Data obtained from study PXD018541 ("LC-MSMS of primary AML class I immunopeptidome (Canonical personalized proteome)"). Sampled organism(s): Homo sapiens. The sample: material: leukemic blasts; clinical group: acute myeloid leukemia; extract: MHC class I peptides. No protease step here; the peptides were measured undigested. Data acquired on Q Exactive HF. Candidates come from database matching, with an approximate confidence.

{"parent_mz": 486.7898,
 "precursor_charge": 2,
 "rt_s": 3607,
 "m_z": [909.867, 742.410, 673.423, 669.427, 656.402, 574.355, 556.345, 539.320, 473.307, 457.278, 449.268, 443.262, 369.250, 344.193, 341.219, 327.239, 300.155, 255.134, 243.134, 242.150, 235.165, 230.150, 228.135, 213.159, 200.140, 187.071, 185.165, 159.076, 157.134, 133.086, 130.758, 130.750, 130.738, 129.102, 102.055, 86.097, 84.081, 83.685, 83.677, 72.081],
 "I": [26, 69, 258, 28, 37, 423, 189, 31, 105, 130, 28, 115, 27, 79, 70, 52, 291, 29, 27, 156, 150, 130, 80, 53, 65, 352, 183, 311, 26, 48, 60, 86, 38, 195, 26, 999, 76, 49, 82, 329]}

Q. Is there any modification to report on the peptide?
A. The answer is no.

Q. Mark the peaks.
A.
* 72.081 = imm V
* 84.081 = imm K-NH3
* 86.097 = imm L/I
* 159.076 = a2
* 187.071 = b2
* 200.140 = int. NL-CO
* 213.159 = y2-H2O
* 228.135 = int. NL
* 230.150 = int. TK
* 300.155 = b3
* 344.193 = int. TKN
* 443.262 = int. VTKN
* 457.278 = int. TKNL
* 473.307 = y4
* 556.345 = y5-H2O
* 574.355 = y5
* 656.402 = y6-NH3
* 673.423 = y6
* 742.410 = b7

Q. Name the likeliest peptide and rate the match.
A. DALVTKNLV (99%)

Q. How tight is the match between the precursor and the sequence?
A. The theoretical value, m/z 486.7898, yields a relative error of -0.1 ppm.

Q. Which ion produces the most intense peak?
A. m/z 86.097 is imm L/I: the immonium ion of leucine or isoleucine.